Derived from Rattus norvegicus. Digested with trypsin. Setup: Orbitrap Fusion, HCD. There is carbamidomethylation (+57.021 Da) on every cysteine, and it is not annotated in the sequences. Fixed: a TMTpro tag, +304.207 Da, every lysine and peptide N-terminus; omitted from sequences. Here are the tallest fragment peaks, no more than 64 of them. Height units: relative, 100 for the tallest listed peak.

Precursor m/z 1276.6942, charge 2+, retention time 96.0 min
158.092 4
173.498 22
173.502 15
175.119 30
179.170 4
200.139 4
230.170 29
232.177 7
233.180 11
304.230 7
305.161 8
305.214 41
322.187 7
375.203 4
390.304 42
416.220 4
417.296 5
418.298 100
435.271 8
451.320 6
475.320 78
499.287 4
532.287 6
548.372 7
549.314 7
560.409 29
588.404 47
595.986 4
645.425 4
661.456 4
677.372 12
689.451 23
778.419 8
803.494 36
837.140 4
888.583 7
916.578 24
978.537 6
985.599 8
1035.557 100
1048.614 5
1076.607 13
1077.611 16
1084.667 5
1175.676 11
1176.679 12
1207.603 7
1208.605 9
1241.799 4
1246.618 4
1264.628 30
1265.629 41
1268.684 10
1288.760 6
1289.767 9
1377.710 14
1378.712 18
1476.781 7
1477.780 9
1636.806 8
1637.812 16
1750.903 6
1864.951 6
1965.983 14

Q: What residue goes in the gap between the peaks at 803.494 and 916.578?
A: The interval measures 113.084 and matches leucine or isoleucine (L/I), residue mass 113.084.

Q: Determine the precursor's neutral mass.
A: Take the m/z, subtract 1.00728, multiply what remains by 2, and you get 2551.374 Da.

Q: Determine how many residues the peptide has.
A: 22 residues in total.

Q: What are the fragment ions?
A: 158.09 is y1-NH3 | 175.12 is y1 | 305.16 is y2-NH3 | 305.21 is cleaved tag | 322.19 is y2 | 375.20 is int. NLF | 390.30 is a1 | 418.30 is b1 | 435.27 is y3 | 475.32 is b2 | 532.29 is y4-NH3 | 549.31 is y4 | 560.41 is a3 | 588.40 is b3 | 661.46 is a4 | 677.37 is y6 | 689.45 is b4 | 778.42 is y7 | 803.49 is b5 | 888.58 is a6 | 916.58 is b6 | 978.54 is y9 | 1035.56 is y10 | 1048.61 is a7 | 1076.61 is b7 | 1077.61 is b7 isotope | 1175.68 is b8 | 1176.68 is b8 isotope | 1207.60 is y12 | 1208.61 is y12 isotope | 1246.62 is y13-H2O | 1264.63 is y13 | 1265.63 is y13 isotope | 1288.76 is b9 | 1289.77 is b9 isotope | 1377.71 is y14 | 1378.71 is y14 isotope | 1476.78 is y15 | 1477.78 is y15 isotope | 1636.81 is y16

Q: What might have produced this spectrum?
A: LGITNLCVIGGDGSLTGANLFR
P(correct): 99%

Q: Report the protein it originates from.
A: ATP-dependent 6-phosphofructokinase, platelet type (Pfkp, P47860), residues 117 to 138.

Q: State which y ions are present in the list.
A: y1, y2, y3, y4, y6, y7, y9, y10, y12, y13, y14, y15 and y16.

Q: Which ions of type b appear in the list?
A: b1, b2, b3, b4, b5, b6, b7, b8 and b9.